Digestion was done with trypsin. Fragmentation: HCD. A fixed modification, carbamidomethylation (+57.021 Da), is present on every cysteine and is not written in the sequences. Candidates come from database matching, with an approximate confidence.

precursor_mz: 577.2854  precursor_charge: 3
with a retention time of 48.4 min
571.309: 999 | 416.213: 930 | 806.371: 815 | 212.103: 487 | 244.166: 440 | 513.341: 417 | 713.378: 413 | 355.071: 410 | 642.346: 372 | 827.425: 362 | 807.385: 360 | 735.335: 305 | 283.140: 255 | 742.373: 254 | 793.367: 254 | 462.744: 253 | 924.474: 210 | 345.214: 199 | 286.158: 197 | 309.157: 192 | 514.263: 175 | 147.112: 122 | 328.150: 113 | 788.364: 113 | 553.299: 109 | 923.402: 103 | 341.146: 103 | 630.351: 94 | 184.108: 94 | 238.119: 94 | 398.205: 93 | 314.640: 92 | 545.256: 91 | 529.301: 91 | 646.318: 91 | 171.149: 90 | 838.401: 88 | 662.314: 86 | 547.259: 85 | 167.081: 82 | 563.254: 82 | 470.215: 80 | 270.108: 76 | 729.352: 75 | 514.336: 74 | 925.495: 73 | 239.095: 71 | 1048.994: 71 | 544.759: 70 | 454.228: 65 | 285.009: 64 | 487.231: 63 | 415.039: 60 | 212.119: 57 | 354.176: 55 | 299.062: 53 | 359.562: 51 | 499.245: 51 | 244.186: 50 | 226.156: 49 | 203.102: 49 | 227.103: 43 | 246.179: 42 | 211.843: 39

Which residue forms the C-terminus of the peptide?
Lysine (K)

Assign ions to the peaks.
y1+ at 147.112, int PN-CO at 184.108, int TT at 203.102, int PN at 212.103, y2-H2O+ at 226.156, int PE at 227.103, y2+ at 244.166, int APN at 283.140, y5++ at 286.158, int PET at 328.150, y3+ at 345.214, int AAPN at 354.176, b4-CH4SO+ at 398.205, y9-NH3++ at 454.228, y9++ at 462.744, b11++ at 544.759, b11++ isotope at 545.256, y5-H2O+ at 553.299, b5+ at 563.254, y5+ at 571.309, y6+ at 642.346, y7+ at 713.378, b7+ at 735.335, b8-CH4SO+ at 742.373, b8-H2O+ at 788.364, b8+ at 806.371, y8+ at 827.425, y9+ at 924.474

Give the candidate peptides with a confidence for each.
KGEM[+15.9949]TTAAPNAAPETPK
Confidence: confident

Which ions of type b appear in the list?
b5, b7, b8 and b11.